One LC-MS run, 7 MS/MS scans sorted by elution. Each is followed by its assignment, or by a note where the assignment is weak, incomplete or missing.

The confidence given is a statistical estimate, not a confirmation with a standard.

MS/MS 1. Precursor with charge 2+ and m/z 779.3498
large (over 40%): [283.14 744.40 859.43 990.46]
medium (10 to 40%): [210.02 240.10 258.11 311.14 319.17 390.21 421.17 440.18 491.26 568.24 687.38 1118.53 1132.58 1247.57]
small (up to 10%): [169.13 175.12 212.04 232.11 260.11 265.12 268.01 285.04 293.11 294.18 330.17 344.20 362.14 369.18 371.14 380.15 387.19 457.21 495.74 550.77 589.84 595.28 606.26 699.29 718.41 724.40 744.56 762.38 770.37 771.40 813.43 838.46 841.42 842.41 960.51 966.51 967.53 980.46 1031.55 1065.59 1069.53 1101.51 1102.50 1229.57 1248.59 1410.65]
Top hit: FYEQMN(deam)GPVTAGSR (confident, 99%)
Elemental formula: C67H100N18O23S; Observed mass: 1556.685 Da
Peak assignments: 175.12 -> y1; 232.11 -> int. QM-CO; 240.10 -> int. EQ-H2O; 258.11 -> int. EQ; 260.11 -> int. QM; 265.12 -> int. YE-CO; 283.14 -> a2; 293.11 -> int. YE; 311.14 -> b2; 319.17 -> y3; 344.20 -> y7++; 390.21 -> y4; 421.17 -> int. YEQ; 440.18 -> b3; 491.26 -> y5; 495.74 -> y10++; 550.77 -> y11-H2O++; 568.24 -> b4; 687.38 -> y7; 699.29 -> b5; 744.40 -> y8; 841.42 -> y9-H2O; 842.41 -> y9-NH3; 859.43 -> y9; 990.46 -> y10; 1101.51 -> y11-NH3; 1118.53 -> y11; 1229.57 -> y12-H2O; 1247.57 -> y12; 1410.65 -> y13

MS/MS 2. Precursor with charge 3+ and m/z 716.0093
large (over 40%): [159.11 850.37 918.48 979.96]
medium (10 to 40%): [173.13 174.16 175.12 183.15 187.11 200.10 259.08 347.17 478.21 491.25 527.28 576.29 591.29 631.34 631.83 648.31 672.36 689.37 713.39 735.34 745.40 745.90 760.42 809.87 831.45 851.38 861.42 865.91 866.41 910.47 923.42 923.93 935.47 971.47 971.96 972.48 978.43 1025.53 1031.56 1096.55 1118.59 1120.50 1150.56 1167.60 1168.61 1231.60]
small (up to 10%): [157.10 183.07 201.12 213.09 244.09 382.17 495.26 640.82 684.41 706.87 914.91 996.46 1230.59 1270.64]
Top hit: SVIDLRPEDAAQDSGIMGDR picked at isotope +1 (confident, 99%)
Elemental formula: C87H145N27O34S; Observed mass: 2145.006 Da (M+1 peak)
Peak assignments: 159.11 -> a2; 175.12 -> y1; 187.11 -> b2; 200.10 -> int. AQ; 244.09 -> int. QD; 347.17 -> y3; 478.21 -> y4; 591.29 -> y5; 648.31 -> y6; 684.41 -> b6; 735.34 -> y7; 850.37 -> y8; 865.91 -> y16++; 866.41 -> y16++ iso1; 914.91 -> y17-NH3++; 923.42 -> y17++; 923.93 -> y17++ iso1; 978.43 -> y9; 979.96 -> y18++; 1025.53 -> b9; 1096.55 -> b10; 1120.50 -> y11; 1150.56 -> b11-NH3; 1167.60 -> b11

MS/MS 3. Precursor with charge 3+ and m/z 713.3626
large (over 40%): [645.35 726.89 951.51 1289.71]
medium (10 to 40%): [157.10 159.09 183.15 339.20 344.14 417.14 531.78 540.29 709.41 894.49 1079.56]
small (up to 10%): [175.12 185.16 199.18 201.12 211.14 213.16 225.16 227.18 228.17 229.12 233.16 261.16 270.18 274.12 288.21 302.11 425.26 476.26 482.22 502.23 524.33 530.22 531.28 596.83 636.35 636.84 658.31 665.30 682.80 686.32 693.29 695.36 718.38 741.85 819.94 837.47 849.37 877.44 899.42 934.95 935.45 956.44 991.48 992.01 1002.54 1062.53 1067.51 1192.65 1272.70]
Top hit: GVLDDWYPLQGGQGQVHLR (confident, 99%)
Elemental formula: C96H144N28O28; Observed mass: 2137.066 Da
Peak assignments: 157.10 -> b2; 159.09 -> imm. W; 175.12 -> y1; 183.15 -> int. PL-CO; 185.16 -> int. VL-CO; 201.12 -> int. LD-CO; 211.14 -> int. PL; 213.16 -> int. VL; 229.12 -> int. LD; 270.18 -> b3; 274.12 -> int. DW-CO; 288.21 -> y2; 302.11 -> int. DW; 339.20 -> int. PLQ; 344.14 -> int. LDD; 417.14 -> int. DDW; 425.26 -> y3; 476.26 -> y9++; 482.22 -> b5-H2O; 524.33 -> y4; 530.22 -> int. LDDW; 531.78 -> y10-NH3++; 540.29 -> y10++; 596.83 -> y11++; 636.84 -> y12-NH3++; 645.35 -> y12++; 658.31 -> a6; 686.32 -> b6; 709.41 -> y6; 718.38 -> y13-NH3++; 726.89 -> y13++; 819.94 -> y14++; 837.47 -> y7; 849.37 -> b7; 877.44 -> y15++; 894.49 -> y8; 934.95 -> y16++; 935.45 -> y16++ iso1; 951.51 -> y9; 991.48 -> y17++; 1079.56 -> y10; 1192.65 -> y11; 1289.71 -> y12

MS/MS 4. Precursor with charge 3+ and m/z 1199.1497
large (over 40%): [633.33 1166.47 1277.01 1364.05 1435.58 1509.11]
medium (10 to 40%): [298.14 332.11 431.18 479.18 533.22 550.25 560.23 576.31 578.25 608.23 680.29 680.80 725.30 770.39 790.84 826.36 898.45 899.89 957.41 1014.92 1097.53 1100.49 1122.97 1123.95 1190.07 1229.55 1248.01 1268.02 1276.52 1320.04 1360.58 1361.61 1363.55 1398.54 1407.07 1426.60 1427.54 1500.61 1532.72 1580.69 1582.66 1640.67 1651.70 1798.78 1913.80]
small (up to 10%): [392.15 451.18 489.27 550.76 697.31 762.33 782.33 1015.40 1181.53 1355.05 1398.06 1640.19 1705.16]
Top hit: VSEDFFGSSSGYSSEDDFAGYMESDQHGSGSGLR picked at isotope +1 (confident, 99%)
Elemental formula: C151H212N40O61S; Observed mass: 3594.427 Da (M+1 peak)
Peak assignments: 298.14 -> b3-H2O; 332.11 -> int. SED; 392.15 -> int. EDF; 431.18 -> b4; 479.18 -> int. SEDF; 489.27 -> y5; 550.25 -> a5; 550.76 -> y11++; 560.23 -> b5-H2O; 576.31 -> y6; 578.25 -> b5; 633.33 -> y7; 680.80 -> y13++; 725.30 -> b6; 762.33 -> y14++; 770.39 -> y8; 782.33 -> b7; 790.84 -> y15++; 826.36 -> y16++; 898.45 -> y9; 899.89 -> y17++; 957.41 -> y18++; 1014.92 -> y19++; 1100.49 -> y11; 1122.97 -> y21++; 1166.47 -> y22++; 1229.55 -> y12; 1248.01 -> y23++; 1268.02 -> y24-NH3++; 1276.52 -> y24++; 1277.01 -> y24++ iso1; 1320.04 -> y25++; 1355.05 -> y26-NH3++; 1360.58 -> y13; 1363.55 -> y26++; 1364.05 -> y26++ iso1; 1398.06 -> y27-H2O++; 1398.54 -> y27-NH3++; 1407.07 -> y27++; 1435.58 -> y28++; 1500.61 -> y29-NH3++; 1509.11 -> y29++; 1580.69 -> y15; 1582.66 -> y30++; 1640.19 -> y31++; 1651.70 -> y16; 1798.78 -> y17; 1913.80 -> y18

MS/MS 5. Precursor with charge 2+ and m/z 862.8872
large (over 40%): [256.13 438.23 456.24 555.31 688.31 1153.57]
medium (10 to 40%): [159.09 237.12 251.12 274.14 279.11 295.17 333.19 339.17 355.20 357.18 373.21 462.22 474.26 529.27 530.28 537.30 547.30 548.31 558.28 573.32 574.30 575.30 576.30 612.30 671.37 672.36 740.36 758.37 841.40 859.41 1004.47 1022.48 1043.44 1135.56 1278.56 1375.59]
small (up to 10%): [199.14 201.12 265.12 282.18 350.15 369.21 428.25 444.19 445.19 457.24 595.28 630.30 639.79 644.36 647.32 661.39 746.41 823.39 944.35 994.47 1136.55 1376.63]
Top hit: MFAPPDTSDMEAVWK (possible, 55%)
Observed mass: 1723.760 Da
Peak assignments: 159.09 -> imm. W; 251.12 -> a2; 279.11 -> b2; 333.19 -> y2; 350.15 -> b3; 639.79 -> y11++; 688.31 -> y12++; 1278.56 -> y11

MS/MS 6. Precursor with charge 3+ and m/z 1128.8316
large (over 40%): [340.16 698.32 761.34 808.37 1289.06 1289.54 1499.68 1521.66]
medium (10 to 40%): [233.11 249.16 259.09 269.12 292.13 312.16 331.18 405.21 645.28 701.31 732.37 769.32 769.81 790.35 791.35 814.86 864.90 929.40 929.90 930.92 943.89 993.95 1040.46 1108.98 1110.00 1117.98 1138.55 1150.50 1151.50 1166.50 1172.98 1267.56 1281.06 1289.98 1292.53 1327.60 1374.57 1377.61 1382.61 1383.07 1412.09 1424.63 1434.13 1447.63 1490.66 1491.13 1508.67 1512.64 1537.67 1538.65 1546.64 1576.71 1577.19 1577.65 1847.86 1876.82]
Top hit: LYQSAGGMPGGM(ox)PGGFPGGGAPPSGGASSGPTIEEVD, carrying a sodium ion in place of a proton (+21.982 Da) at an undetermined site (unlikely, 15%) or LYQSAGGMPGGMPGGFP(ox)GGGAPPSGGASSGPTIEEVD plus a sodium ion in place of a proton (+21.982 Da), site not determined (unlikely, 10%) or LYQSAGGMP(ox)GGMPGGFPGGGAPPSGGASSGPTIEEVD, carrying a sodium ion in place of a proton (+21.982 Da) at an undetermined site (unlikely, 10%)
Observed mass: 3383.473 Da
Peak assignments for the leading candidate: 233.11 -> y2; 249.16 -> a2; 405.21 -> b3; 790.35 -> b8-H2O; 791.35 -> b8-NH3; 808.37 -> b8; 1166.50 -> b12; 1377.61 -> b15; 1424.63 -> y15; 1521.66 -> y16

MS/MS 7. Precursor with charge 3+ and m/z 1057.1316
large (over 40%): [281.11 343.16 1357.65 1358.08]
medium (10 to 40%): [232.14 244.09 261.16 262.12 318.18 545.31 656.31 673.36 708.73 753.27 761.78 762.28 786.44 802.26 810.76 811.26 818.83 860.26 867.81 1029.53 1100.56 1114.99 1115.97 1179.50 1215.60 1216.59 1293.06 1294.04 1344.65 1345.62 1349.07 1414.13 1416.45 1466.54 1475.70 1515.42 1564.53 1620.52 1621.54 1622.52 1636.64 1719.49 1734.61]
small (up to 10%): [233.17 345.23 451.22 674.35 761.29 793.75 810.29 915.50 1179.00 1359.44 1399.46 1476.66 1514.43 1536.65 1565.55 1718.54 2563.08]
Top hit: VDQIEDLQDQLEDMMEDANEIQEALGR plus a sodium ion in place of a proton (+21.982 Da), site not determined (probable, 90%)
Observed mass: 3168.373 Da
Peak assignments: 232.14 -> y2; 343.16 -> b3; 345.23 -> y3; 545.31 -> y5; 673.36 -> y6; 786.44 -> y7; 915.50 -> y8; 1029.53 -> y9; 1100.56 -> y10; 1114.99 -> y19++; 1179.00 -> y20++; 1179.50 -> y20++ iso1; 1215.60 -> y11; 1293.06 -> y22++; 1344.65 -> y12; 1349.07 -> y23-NH3++; 1414.13 -> y24++; 1475.70 -> y13

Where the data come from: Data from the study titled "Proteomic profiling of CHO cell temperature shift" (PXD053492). Sample from Cricetulus griseus. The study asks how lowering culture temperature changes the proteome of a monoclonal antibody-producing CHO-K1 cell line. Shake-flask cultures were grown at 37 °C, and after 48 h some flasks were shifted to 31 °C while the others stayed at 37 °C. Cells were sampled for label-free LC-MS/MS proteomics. Sample conditions: strain: CHO-K1 (monoclonal antibody producing); material: cells; medium: SFM-II; treatment: 37 °C (no shift). Digestion enzyme: trypsin. Spectra were recorded on Orbitrap Eclipse using HCD fragmentation.